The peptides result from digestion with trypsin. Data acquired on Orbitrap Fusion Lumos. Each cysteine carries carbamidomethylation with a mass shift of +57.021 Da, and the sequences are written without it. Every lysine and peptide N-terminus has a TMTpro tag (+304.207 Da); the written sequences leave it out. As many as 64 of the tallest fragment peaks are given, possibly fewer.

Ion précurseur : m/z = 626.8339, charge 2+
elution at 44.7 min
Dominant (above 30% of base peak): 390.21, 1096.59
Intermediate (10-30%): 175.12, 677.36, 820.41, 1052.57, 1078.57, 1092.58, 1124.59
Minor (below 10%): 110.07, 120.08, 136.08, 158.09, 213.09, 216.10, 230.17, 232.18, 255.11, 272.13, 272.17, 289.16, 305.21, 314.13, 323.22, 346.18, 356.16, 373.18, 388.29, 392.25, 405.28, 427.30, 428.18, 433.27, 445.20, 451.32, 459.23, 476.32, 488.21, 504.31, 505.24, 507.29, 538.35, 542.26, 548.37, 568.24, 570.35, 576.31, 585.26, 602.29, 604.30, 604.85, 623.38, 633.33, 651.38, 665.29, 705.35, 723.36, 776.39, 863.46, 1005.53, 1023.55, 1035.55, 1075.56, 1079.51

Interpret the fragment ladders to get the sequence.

The precursor ion at m/z 626.8339 carries charge 2+, so its neutral mass is 1251.653 Da.

The y ladder begins at 19.018 (water plus a proton) and is read from the C-terminus:
y1 175.12: +156.10 = R
y2 289.16: +114.04 = N
y3 390.21: +101.05 = T
y4 505.24: +115.03 = a gap consistent with D
y5 602.29: +97.05 = P
From the end of the y ladder to the whole peptide (MH+): 650.37 = a gap of unknown composition

Start at 1.007 (a proton) and follow the b series from the N-terminus:
b1 433.27: +432.26 = Q with the terminal +304.21
b2 504.31: +71.04 = A
b3 651.38: +147.07 = F
b5 863.46: +212.08 = perhaps D + P (order unknown)
From the final b ion to the full peptide (MH+, water subtracted): 371.19 = a gap of unknown composition

Together the steps give QAFP<115.03>TNR, with each open stretch written as its mass.

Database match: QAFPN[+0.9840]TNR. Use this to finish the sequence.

115.03 Da is N[+0.9840], whose residues add up to 115.027.
Total: 1251.653 Da calculated, 1251.653 Da from the precursor.

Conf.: very high, 99%
Marked peaks:
- y3, 390.21
- y1, 175.12
- b2, 504.31
- b1, 433.27
- whole tag, 305.21
- b3, 651.38
- y5-NH3, 585.26
- y5, 602.29
- a3, 623.38
- y3-NH3, 373.18
- y2-NH3, 272.13
- y4, 505.24
- y1-NH3, 158.09
- a1, 405.28
- b5, 863.46
- y4-NH3, 488.21
- immonium F, 120.08
- int. PN[+0.9840]T, 314.13
- y2, 289.16
- a2, 476.32
- int. PN[+0.9840]TN, 428.18